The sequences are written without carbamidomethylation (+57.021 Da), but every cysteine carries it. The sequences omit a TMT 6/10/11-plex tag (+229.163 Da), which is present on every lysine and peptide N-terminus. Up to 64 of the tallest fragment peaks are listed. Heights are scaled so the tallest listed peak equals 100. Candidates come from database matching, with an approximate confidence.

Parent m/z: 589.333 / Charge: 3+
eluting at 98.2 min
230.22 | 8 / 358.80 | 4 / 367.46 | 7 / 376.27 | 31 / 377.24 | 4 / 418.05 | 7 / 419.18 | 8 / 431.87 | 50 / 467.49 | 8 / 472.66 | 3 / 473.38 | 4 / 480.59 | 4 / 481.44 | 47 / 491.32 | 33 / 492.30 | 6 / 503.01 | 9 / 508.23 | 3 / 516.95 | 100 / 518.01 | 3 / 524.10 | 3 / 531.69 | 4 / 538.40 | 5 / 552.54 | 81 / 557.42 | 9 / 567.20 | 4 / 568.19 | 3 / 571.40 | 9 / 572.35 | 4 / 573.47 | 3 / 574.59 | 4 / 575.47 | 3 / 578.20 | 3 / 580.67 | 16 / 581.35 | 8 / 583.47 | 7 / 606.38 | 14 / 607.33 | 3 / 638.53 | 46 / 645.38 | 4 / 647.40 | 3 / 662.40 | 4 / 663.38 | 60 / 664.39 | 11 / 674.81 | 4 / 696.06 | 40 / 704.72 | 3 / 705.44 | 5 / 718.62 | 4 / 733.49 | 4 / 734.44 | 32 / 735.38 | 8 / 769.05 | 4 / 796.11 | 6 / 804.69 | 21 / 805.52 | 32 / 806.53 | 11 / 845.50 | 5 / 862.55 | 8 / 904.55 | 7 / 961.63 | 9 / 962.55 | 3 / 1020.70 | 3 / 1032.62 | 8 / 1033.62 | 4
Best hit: RYLAEVAAGDDK [almost certain]
Modified residues: only the fixed ones | Formula: C72[13C]8H130N18[15N]2O24 | Monoisotopic mass: 1764.9776 Da | Intensity explained: 78% | Protein's organism: Mus musculus | Cleavage: one end was not made by the enzyme | Residues the ladder does not order: R1-L3
Fragment annotation: b7++ (516.95), b8++ (552.54), y4 (663.38), b5++ (431.87), b6++ (481.44), b10++ (638.53), b11++ (696.06), y2 (491.32), y6 (805.52), y5 (734.44), y1 (376.27), b9++ (580.67), y3 (606.38), y4 13C (664.39), y6 13C (806.53), b6 (961.63), b5 (862.55), b7 (1032.62), y5 13C (735.38), y7 (904.55), y2 13C (492.30), b5-NH3 (845.50), b3 (662.40), y1 13C (377.24), y2-H2O (473.38), b4 (733.49), y3 13C (607.33), b6 13C (962.55)

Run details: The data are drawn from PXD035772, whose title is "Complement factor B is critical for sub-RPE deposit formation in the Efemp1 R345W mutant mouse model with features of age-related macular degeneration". Taxon: Mus musculus. The protein sample was treated with trypsin for digestion. Spectra were recorded on Orbitrap Fusion Lumos using CID fragmentation. Fragments were measured at unit resolution, so match them within 0.5 m/z.